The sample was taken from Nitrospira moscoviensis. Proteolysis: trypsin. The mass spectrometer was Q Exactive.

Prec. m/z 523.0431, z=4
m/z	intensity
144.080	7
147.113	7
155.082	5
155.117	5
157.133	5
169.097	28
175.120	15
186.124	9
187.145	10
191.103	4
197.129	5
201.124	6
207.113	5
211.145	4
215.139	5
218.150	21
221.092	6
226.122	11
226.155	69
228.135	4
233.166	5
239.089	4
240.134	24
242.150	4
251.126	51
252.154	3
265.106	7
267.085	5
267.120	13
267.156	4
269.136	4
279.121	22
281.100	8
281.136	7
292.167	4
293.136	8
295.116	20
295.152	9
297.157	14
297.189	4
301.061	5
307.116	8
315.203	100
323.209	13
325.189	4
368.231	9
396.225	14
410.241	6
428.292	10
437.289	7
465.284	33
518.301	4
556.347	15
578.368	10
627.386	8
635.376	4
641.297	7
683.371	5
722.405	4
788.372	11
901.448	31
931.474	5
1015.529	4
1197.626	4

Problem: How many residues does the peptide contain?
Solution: Residue count: 20.

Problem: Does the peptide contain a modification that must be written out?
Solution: No, none to report.

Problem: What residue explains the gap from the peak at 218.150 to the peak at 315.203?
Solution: The residue matching the gap of 97.053 is proline (P), residue mass 97.053.

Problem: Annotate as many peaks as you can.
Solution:
201.124 → y2-NH3
218.150 → y2
221.092 → b2
226.122 → internal-PAG
240.134 → internal-PAA
242.150 → internal-GAI
297.157 → internal-APAG
315.203 → y3
323.209 → internal-PKP
368.231 → internal-KPAA
410.241 → internal-PAGAI
428.292 → y4
465.284 → internal-PKPAA
518.301 → internal-KEFL
556.347 → y6
627.386 → y7
641.297 → b5
683.371 → b12 2+
788.372 → b6
901.448 → b7

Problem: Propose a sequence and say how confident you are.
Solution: YGYKEFLPKPAAPAGAIPKA, probability 99%